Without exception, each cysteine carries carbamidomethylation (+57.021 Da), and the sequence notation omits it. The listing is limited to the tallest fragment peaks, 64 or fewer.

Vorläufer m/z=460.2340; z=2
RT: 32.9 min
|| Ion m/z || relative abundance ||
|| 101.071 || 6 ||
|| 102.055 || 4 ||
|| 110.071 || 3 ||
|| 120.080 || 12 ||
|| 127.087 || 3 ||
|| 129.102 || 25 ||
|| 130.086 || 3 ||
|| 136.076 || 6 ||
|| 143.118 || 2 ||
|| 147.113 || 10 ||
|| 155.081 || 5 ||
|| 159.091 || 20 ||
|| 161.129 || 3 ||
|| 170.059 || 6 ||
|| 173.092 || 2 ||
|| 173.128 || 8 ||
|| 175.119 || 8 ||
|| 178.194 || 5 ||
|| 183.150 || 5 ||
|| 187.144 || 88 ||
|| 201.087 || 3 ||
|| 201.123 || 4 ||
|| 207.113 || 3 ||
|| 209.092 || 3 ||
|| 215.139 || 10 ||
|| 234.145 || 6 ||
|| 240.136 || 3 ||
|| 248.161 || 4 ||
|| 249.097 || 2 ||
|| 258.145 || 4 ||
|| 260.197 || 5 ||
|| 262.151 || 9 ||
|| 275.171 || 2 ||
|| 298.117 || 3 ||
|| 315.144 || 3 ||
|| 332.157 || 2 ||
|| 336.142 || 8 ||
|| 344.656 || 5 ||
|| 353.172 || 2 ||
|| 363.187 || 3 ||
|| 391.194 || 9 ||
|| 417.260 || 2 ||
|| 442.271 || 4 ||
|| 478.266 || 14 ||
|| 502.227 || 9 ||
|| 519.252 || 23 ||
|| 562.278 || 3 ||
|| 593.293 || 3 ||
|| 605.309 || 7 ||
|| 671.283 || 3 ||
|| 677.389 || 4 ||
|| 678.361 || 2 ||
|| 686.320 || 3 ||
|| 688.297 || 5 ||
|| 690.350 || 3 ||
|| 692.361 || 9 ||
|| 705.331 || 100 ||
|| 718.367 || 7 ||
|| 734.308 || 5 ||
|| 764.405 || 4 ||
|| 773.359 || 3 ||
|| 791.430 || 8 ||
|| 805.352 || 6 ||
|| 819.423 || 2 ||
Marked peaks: 175.119 -> y1 +R; 262.151 -> y2 +S; 391.194 -> y3 +E; 519.252 -> y4 +Q; 705.331 -> y5 +W; 353.172 -> y5²⁺; 215.139 -> b2 +TI; 502.227 -> y4-NH3; 344.656 -> y5-NH3²⁺; 187.144 -> a2; 315.144 -> internal WQ; 101.071 -> Imm-Q; 102.055 -> Imm-E; 159.091 -> Imm-W
Ranked matches:
#1 TIWQESR (confidence 99%)
PTMs: none | Elemental formula: C40H62N12O13 | Mass error: -2.7 ppm | Intensity explained: 54% | Bonds covered: 5 of 6 | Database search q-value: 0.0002 | Source protein: 1-phosphatidylinositol 4,5-bisphosphate phosphodiesterase delta-1 (PLCD1, P51178) | Position in protein: 50-56 | Species: Homo sapiens | Residues whose order the peaks leave open: T1-I2

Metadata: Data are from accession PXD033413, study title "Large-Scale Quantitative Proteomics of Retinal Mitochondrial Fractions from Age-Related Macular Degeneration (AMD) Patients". Species of origin: Homo sapiens. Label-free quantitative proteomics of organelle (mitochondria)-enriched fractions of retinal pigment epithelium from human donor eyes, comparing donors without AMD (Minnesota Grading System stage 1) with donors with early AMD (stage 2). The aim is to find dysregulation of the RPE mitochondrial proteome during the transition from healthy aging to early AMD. Conditions of this sample: material: retinal pigment epithelium, organelle-enriched fraction; clinical group: early AMD (Minnesota Grading System stage 2). The proteins underwent trypsin digestion. MS/MS acquired on Orbitrap Fusion Lumos.